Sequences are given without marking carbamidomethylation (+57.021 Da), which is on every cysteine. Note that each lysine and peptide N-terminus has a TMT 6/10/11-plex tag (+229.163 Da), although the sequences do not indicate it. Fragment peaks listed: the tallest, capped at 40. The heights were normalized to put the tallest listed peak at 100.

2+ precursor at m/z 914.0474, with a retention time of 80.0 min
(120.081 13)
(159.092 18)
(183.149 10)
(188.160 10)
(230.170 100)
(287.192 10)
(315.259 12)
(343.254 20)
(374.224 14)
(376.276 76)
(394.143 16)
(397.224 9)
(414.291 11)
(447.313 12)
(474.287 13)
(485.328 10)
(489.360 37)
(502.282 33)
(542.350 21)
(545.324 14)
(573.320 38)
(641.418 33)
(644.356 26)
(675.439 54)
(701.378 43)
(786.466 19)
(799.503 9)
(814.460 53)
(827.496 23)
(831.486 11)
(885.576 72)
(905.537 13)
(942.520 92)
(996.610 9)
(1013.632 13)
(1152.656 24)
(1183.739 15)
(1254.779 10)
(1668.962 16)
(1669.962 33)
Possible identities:
#1 GSQAAGLQPIWLK [99%]
Mods: only the fixed ones
Chemical formula: C79[13C]8H141N19[15N]2O21
Theoretical neutral mass: 1826.0820 Da
Precursor error: -1.0 ppm
Bond coverage: 11 of 12
Observed mass: 1826.080 Da
Peak annotations: 159.092 imm(W) | 230.170 intact tag | 287.192 b1 | 374.224 b2 | 376.276 y1 | 397.224 PIW internal | 474.287 a3 | 489.360 y2 | 502.282 b3 | 545.324 a4 | 573.320 b4 | 644.356 b5 | 675.439 y3 | 701.378 b6 | 786.466 a7 | 814.460 b7 | 885.576 y5 | 905.537 prec-NH3 2+ | 942.520 b8 | 996.610 y6-NH3 | 1013.632 y6 | 1152.656 b10 | 1183.739 y8 | 1254.779 y9

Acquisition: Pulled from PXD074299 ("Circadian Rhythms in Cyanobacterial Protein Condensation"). Organism(s): Synechococcus elongatus PCC 7942 = FACHB-805. Digestion was done with trypsin. Instrument: Orbitrap Fusion Lumos (fragmentation by HCD).